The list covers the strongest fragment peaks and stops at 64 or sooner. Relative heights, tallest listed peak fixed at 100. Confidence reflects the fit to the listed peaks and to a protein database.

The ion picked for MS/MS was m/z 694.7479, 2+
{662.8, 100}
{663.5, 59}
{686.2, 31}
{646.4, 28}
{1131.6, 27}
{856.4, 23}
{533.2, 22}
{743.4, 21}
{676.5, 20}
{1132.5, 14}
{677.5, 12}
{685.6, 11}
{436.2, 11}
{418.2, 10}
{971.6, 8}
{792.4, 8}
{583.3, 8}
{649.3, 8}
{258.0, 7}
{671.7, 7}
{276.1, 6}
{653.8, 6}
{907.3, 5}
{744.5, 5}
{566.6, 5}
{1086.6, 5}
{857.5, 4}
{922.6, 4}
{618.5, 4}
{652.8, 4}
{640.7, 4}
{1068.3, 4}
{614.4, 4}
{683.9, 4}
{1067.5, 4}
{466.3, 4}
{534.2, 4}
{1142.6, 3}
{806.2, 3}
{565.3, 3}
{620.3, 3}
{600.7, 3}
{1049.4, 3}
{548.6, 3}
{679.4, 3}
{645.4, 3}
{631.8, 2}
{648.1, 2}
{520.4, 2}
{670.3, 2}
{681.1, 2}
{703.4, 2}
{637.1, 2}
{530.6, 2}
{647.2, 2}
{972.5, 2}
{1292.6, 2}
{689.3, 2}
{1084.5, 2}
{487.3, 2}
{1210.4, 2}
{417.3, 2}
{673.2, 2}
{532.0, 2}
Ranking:
- PC[Carbamidomethyl]C[Carbamidomethyl]DLC[Carbamidomethyl]M[Oxidation]C[Carbamidomethyl]TR, 0.99
Modified residues: carbamidomethylation on C2, carbamidomethylation on C3, carbamidomethylation on C6, oxidation on M7 and carbamidomethylation on C8; Formula: C50H85N17O19S5; Calculated monoisotopic mass: 1387.4811 Da; Precursor error: +0.1 ppm; Intensity explained: 40%; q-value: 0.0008; Order not shown by the fragments: P1-C2, T9-R10
What each peak is: 276.1 is y2; 418.2 is b3; 436.2 is y3; 533.2 is b4; 534.2 is b4 isotope; 565.3 is y4-H2O; 583.3 is y4; 646.4 is b5; 647.2 is b5 isotope; 686.2 is precursor-H2O 2+; 743.4 is y5; 744.5 is y5 isotope; 806.2 is b6; 856.4 is y6; 857.5 is y6 isotope; 971.6 is y7; 972.5 is y7 isotope; 1131.6 is y8; 1132.5 is y8 isotope

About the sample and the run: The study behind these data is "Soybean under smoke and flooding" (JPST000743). The sample: organism: Glycine max. Peptides were generated by digestion with trypsin. Data acquired on LTQ Orbitrap. The fragment scans are low resolution (about ±0.5 m/z).